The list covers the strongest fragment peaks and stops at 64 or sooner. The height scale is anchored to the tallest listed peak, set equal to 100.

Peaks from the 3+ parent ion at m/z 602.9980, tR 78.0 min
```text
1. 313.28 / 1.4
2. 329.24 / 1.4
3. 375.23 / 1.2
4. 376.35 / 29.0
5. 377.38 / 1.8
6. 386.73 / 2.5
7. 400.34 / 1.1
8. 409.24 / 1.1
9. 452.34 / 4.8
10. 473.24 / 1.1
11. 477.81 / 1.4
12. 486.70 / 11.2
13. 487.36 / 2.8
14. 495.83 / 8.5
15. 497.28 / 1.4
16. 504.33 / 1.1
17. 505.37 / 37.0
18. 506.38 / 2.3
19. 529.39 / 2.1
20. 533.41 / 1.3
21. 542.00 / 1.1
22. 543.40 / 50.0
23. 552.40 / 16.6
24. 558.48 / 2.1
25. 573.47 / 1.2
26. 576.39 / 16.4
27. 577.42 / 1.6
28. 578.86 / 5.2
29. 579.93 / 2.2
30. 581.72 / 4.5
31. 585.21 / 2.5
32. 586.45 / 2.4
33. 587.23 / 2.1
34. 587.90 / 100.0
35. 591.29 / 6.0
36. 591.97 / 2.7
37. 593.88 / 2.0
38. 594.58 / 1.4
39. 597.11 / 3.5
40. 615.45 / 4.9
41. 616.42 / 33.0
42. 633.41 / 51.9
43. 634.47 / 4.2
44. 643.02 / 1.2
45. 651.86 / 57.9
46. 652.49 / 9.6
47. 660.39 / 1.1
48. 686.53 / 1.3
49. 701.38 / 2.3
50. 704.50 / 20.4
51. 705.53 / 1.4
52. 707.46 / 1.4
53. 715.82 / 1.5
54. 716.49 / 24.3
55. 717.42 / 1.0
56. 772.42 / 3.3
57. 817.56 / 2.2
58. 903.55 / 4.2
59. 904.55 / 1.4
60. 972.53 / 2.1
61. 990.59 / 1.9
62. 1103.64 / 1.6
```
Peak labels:
- y(1) +K(tmt), 376.35
- y(2) +E, 505.37
- y(3) +A, 576.39
- y(4) +G, 633.41
- y(5) +A, 704.50
- y(6) +L, 817.56
- b(6), 701.38
- b(7) +A, 772.42
- b(7)++, 386.73
- b(8) +M, 903.55
- b(8)++, 452.34
- b(9) +S, 990.59
- b(9)++, 495.83
- b(10) +L, 1103.64
- b(10)++, 552.40
- b(11)++ +A, 587.90
- b(12)++ +G, 616.42
- b(13)++ +A, 651.86
- b(14)++ +E, 716.49
- y(3)-H2O, 558.48
- y(4)-H2O, 615.45
- b(9)-H2O, 972.53
- b(9)-H2O++, 486.70
- b(10)-H2O++, 543.40
- b(11)-H2O++, 578.86
- precursor-H2O+++, 597.11
- y(1) iso1, 377.38
- y(2) iso1, 506.38
- y(3) iso1, 577.42
- y(4) iso1, 634.47
- y(5) iso1, 705.53
Ranked matches:
  (tmt)-NAASGAAMSLAGAEK(tmt) 99%
Modifications: a TMT 6/10/11-plex tag on the N-terminus and a TMT 6/10/11-plex tag on K15
Chemical formula: C70[13C]8H133N19[15N]2O25S
Calculated monoisotopic mass: 1805.9711 Da
Error: +0.6 ppm
Intensity explained: 89%
Bonds covered: 9 of 14
Organism: Homo sapiens
Neutral mass: 1805.972 Da
Termini: one end was not made by the enzyme
Order not shown by the fragments: N1-A6

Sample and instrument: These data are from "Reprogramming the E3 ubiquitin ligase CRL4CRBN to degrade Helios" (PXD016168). In terms of species, the sample is from Homo sapiens. Sample details: run type: fraction series; strain: Jurkat; material: cells; health: T-cell acute lymphoblastic leukemia cell line; time: 4 hours; tmt channels: vehicle (DMSO) x3, ALV1 1 µM, ALV2 1 µM; fraction: 24. Protease for the digest: trypsin. Instrument and fragmentation method: Orbitrap Fusion Lumos, CID. MS2 resolution: low (0.5 m/z tolerance).